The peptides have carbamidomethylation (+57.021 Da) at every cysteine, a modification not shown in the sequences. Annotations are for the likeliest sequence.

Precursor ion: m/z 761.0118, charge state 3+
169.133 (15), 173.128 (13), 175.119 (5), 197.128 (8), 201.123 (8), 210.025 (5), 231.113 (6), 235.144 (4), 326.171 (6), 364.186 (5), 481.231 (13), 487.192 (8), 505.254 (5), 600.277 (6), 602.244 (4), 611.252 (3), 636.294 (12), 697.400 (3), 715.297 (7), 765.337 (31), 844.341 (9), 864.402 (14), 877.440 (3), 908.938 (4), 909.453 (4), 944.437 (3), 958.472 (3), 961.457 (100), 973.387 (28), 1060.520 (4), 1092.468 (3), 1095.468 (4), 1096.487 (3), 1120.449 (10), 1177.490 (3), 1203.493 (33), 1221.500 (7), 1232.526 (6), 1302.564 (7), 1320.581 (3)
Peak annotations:
y(1) 175.119
y(4) 505.254
y(5) 636.294
y(6) 765.337
y(7) 864.402
y(8) 961.457
y(8) 2+ 481.231
y(9) 1060.520
b(4) 487.192
b(5) 600.277
b(6) 715.297
b(7) 844.341
b(8) 973.387
b(9) 1120.449
b(10) 1221.500
b(10) 2+ 611.252
b(11) 1320.581
y(8)-NH3 944.437
b(10)-H2O 1203.493
b(10)-H2O 2+ 602.244
b(11)-H2O 1302.564
int(VP-CO) 169.133
int(TV-CO) 173.128
int(VP) 197.128
int(TV) 201.123
int(PVE) 326.171
Peptide call: DSFHLDEQ[Deamidated]FTVPVEMMQAR
Posterior probability: 99%
Alternatives: none close
PTMs: deamidation on Q8; Calculated monoisotopic mass: 2280.0191 Da; Precursor error: -2.4 ppm; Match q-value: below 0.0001; Protein match: Alpha-2-antiplasmin (SERPINF2, P08697); Residues: 253-271; Stretches of unproven order: D1-H4, M16-A18

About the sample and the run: This sample is of Homo sapiens origin. Recorded for this sample: material: depleted plasma; treatment: adalimumab; clinical group: axial spondyloarthritis, non-responder. enzyme=trypsin. Acquisition was done on Q Exactive HF.